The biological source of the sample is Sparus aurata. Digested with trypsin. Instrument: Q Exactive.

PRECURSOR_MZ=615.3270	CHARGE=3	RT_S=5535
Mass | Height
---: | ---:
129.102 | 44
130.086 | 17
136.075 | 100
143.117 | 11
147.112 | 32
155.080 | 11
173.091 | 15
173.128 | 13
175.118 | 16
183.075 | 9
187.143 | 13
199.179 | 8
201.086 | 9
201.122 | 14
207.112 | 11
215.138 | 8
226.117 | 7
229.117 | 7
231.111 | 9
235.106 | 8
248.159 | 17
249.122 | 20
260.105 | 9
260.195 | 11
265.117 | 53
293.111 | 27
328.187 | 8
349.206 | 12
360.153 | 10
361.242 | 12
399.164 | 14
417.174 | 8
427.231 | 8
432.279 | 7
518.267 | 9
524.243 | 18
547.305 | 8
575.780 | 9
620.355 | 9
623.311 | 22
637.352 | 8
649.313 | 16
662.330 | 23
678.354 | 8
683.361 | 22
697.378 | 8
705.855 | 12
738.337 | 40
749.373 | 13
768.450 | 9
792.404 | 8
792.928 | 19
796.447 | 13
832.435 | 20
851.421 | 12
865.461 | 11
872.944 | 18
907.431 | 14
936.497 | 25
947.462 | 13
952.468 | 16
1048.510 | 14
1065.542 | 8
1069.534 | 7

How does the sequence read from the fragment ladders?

The precursor ion at m/z 615.3270 carries charge 3+, so its neutral mass is 1842.959 Da.

y series from the C-terminal end, starting value H2O + H+ (19.018):
y1 147.112: +128.094 = K
y2 260.195: +113.083 = L/I
y3 361.242: +101.047 = T
y4 432.279: +71.037 = A
y5 547.305: +115.026 = D
y6 662.330: +115.025 = D
y8 832.435: +170.105 = maybe A + V, or G + L/I; order not shown
y9 947.462: +115.027 = D
y10 1048.510: +101.048 = T
Difference between MH+ and the last y ion: 795.46 = a stretch of undetermined residues

b series read N-terminus first; origin at a proton (1.007):
b2 260.105: +259.098 = maybe C(+57.02) + V, or M + Q; order not shown
b(n) 683.361: +423.256 = a stretch of undetermined residues
b(n) 796.447: +113.086 = L/I
b(n) 1069.534: +273.087 = a stretch of undetermined residues

Between the cleavages of b 1069.534 and y 832.435, by the precursor mass: 57.00 = G
Between the cleavages of b 1069.534 and y 662.330, by the precursor mass: 113.11 = L/I

From these steps alone: (259.098 Da)(423.256 Da)LTDGLDDATLK. Each L may be isoleucine.

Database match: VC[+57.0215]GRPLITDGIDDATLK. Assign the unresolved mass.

VC[+57.0215] weighs 259.099, for the gap of 259.098.
GRPL weighs 423.259, for the gap of 423.256.
Peptide mass: 1842.951 Da (calculated).

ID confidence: 99%
Assigned peaks: y1-18 129.102, y1-17 130.086, y1 147.112, b2 260.105, y2 260.195, y3 361.242, y4 432.279, y5 547.305, y6 662.330, b6 683.361, a7 768.450, y15^2 792.928, b7 796.447, y8 832.435, y16^2 872.944, y9 947.462, y10 1048.510, b10 1069.534
Looks chimeric with: EAFSLFDKDGDGTITTK/3 at m/z 615.64, with b2 201.086, y2 248.159, y3 349.206, y6 620.355, y8 792.404, y9 907.431